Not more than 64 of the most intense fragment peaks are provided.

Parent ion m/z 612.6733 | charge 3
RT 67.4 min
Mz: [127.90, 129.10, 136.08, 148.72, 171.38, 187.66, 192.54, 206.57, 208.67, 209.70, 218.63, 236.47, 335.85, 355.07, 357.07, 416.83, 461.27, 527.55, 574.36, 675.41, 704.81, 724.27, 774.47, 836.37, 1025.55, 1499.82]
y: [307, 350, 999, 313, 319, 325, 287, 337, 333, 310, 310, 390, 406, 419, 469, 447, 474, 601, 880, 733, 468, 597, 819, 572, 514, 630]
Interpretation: YLTDDIDIIVTLSVQK
Probability correct: 0.90
PTMs: none
Precursor mass error: +2.9 ppm
Intensity explained: 38%
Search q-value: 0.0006
Protein match: Ribosome hibernation promoting factor (raiA, B0MGZ9)
Species: Anaerostipes caccae
Order not fixed by the main ion series: Y1-D7, S13-K16
Fragment matches:
136.08  imm Y
574.36  y5
774.47  y7
675.41  y6
836.37  b7
461.27  y4
129.10  y1-H2O

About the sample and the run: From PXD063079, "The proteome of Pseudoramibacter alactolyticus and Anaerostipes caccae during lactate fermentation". Organisms in this study: Anaerostipes caccae and Pseudoramibacter alactolyticus. Sample details: material: cells; time: mid-exponential phase. Proteins were subjected to digestion with trypsin. Setup: Q Exactive, HCD.